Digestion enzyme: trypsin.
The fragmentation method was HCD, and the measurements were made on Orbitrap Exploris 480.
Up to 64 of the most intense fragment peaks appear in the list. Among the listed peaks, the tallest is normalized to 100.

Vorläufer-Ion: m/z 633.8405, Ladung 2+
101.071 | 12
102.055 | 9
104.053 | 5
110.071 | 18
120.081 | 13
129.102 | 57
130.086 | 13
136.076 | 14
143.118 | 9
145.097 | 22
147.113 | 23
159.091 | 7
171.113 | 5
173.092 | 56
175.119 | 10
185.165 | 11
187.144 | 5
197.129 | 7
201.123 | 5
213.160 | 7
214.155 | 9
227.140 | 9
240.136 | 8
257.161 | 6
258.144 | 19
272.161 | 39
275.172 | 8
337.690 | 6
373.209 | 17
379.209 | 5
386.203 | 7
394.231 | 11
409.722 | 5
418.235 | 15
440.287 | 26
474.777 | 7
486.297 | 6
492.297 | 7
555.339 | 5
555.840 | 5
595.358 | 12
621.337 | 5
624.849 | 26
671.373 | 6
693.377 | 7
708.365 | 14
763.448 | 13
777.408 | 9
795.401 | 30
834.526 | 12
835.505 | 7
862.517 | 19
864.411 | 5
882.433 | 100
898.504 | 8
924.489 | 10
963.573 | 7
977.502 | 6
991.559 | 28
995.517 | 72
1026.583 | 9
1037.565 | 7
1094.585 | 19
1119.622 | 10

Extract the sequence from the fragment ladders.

At charge 2+, a precursor m/z of 633.8405 gives a neutral mass of 1265.666 Da.

In the y series, reading runs from the C-terminus and begins at water plus a proton (19.018):
y1 175.119: +156.101 = R
y3 379.209: +204.090 = a gap that fits F + G (order open)
y4 492.297: +113.088 = L/I
y5 621.337: +129.040 = E
y6 708.365: +87.028 = S
y7 795.401: +87.036 = S
y8 882.433: +87.032 = S
y9 995.517: +113.084 = L/I
y10 1094.585: +99.068 = V
MH+ exceeds the last y ion by 172.09, corresponding to a gap that fits A + T (order open)

The b series goes from the N-terminus, and its starting value is a proton (1.007):
b2 173.092: +172.085 = a gap that fits A + T (order open)
b3 272.161: +99.069 = V

Combined: (172.085 Da)VLSSSEL(204.090 Da)R. These steps give only the mass of each gap. Read L as L or I.

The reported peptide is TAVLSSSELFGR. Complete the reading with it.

Gap 172.085 -> TA (172.085)
Gap 204.090 -> FG (204.090)
The peptide's calculated mass is 1265.662 Da.

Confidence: 99%
Fragment matches: 882.433 y8 | 995.517 y9 | 173.092 b2 | 272.161 b3 | 795.401 y7 | 145.097 a2 | 1094.585 y10 | 708.365 y6 | 120.081 immonium F | 185.165 internal-VL-CO | 175.119 y1 | 102.055 immonium E | 143.118 internal-AV-CO | 492.297 y4 | 213.160 internal-VL | 977.502 y9-H2O | 201.123 internal-LS | 621.337 y5 | 379.209 y3 | 171.113 internal-AV